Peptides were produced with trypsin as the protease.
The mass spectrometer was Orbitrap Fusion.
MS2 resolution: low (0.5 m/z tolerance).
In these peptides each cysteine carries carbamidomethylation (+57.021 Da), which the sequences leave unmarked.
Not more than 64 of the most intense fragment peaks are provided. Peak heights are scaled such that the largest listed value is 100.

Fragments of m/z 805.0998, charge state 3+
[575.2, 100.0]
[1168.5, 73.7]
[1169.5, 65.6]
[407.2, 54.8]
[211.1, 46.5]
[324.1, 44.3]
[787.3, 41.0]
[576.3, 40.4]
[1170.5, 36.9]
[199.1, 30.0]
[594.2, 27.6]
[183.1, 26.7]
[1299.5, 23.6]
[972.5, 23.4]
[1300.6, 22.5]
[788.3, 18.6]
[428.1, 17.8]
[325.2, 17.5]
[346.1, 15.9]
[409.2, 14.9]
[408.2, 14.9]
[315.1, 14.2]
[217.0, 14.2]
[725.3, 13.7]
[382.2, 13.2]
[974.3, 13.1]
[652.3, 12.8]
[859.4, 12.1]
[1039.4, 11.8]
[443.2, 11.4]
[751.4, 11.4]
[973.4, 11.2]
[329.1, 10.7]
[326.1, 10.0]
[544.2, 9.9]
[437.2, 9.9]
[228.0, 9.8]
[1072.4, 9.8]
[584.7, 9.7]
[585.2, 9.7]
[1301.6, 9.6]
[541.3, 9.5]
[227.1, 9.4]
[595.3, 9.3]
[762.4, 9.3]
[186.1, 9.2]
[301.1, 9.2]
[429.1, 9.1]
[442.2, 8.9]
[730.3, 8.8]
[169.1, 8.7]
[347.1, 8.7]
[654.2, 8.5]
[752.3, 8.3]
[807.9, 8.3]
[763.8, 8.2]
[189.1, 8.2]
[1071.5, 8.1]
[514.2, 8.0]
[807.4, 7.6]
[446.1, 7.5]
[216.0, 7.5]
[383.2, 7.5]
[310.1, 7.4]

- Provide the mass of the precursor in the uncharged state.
  Neutral mass = 3 × (m/z − 1.00728) = 2412.278 Da.

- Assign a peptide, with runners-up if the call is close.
  1. DTFPLLISGAVMPVGKPDPAPYK [0.99]

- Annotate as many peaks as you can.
  575.2: y5, 1168.5: y11, 1169.5: y11 M+1, 407.2: y3, 787.3: y7, 576.3: y5 M+1, 199.1: b2-H2O, 1299.5: y12, 972.5: y9, 1300.6: y12 M+1, 788.3: y7 M+1, 346.1: b3-H2O, 408.2: y3 M+1, 217.0: b2, 443.2: b4-H2O, 973.4: y9 M+1, 584.7: y11++, 807.9: y16++, 763.8: y15++, 189.1: a2, 1071.5: y10, 310.1: y2

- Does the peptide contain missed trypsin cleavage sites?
  Zero missed sites.

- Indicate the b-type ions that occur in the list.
  b2.

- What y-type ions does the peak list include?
  y2, y3, y5, y7, y9, y10, y11, y12, y15 and y16.